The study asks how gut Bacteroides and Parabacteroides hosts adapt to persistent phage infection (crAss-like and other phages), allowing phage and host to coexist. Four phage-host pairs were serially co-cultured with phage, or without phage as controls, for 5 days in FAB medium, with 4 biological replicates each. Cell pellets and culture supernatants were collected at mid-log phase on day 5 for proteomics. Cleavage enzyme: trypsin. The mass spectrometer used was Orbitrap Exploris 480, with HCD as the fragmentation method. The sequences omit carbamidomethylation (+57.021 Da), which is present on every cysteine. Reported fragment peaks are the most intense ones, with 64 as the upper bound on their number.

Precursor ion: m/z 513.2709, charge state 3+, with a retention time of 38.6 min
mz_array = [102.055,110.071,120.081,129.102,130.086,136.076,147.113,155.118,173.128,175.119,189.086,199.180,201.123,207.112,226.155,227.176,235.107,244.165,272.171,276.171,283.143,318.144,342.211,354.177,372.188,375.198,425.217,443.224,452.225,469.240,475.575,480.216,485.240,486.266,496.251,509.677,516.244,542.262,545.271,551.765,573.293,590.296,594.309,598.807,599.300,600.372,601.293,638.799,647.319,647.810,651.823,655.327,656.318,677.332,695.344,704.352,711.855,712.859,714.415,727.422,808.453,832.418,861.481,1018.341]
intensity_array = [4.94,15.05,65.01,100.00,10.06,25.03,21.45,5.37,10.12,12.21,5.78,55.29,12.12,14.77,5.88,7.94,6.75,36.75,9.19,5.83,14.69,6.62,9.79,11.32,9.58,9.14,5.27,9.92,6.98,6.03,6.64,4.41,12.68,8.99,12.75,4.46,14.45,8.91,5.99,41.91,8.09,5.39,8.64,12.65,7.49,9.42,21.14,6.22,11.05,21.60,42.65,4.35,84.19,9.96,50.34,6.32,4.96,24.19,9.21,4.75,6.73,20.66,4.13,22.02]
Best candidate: LIDLNHHTGQHPR [0.99]
Modifications: none
Calculated monoisotopic mass: 1536.7910 Da
Precursor mass error: -0.1 ppm
Explained intensity: 31%
Cleavages seen: 9 of 12
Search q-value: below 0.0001
Precursor neutral mass: 1536.791 Da
Residues whose order the peaks leave open: H7-T8, G9-H11
Fragment annotation:
m/z 110.071: imm H
m/z 175.119: y1+
m/z 199.180: a2+
m/z 227.176: b2+
m/z 272.171: y2+
m/z 475.575: y12+++
m/z 480.216: int DLNH
m/z 485.240: y8++
m/z 542.262: y9++
m/z 590.296: y10-NH3++
m/z 594.309: y5+
m/z 598.807: y10++
m/z 647.319: y11-H2O++
m/z 647.810: y11-NH3++
m/z 656.318: y11++
m/z 704.352: y12-NH3++
m/z 712.859: y12++
m/z 832.418: y7+